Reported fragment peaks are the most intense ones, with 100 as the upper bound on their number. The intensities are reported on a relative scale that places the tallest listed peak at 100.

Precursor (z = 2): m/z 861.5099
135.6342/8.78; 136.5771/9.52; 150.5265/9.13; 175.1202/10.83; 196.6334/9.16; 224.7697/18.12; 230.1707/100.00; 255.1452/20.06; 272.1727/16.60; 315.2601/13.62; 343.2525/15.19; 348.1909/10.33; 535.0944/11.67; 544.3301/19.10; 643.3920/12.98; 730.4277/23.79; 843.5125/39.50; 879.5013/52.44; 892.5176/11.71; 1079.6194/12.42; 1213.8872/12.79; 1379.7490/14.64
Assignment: [+229.1629]-LSNVSLPGPGLSVPR
Chance of being right: 99%
Mods: a TMT 6/10/11-plex tag on the N-terminus
Calculated monoisotopic mass: 1721.0039 Da
Error: +0.8 ppm
Intensity explained: 78%
Organism: Homo sapiens
Measured neutral mass: 1721.005 Da
Stretches of unproven order: S2-N3, P7-V13
Explained peaks:
- y1, 175.1202
- whole tag, 230.1707
- y2-NH3, 255.1452
- y2, 272.1727
- a1, 315.2601
- b1, 343.2525
- b3, 544.3301
- b4, 643.3920
- b5, 730.4277
- b6, 843.5125
- y9, 879.5013
- y11, 1079.6194
- y14, 1379.7490

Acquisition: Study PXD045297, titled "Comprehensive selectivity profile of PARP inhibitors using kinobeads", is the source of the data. Sample from Homo sapiens. Lysate mix (HEK293, K-562, placenta, HepG2) incubated with kinobeads and inhibitor dose series (30 uM start, 5-fold dilution); TMT labelled, no offline fractionation, Orbitrap LC-MS/MS. Proteins were cut into peptides with trypsin.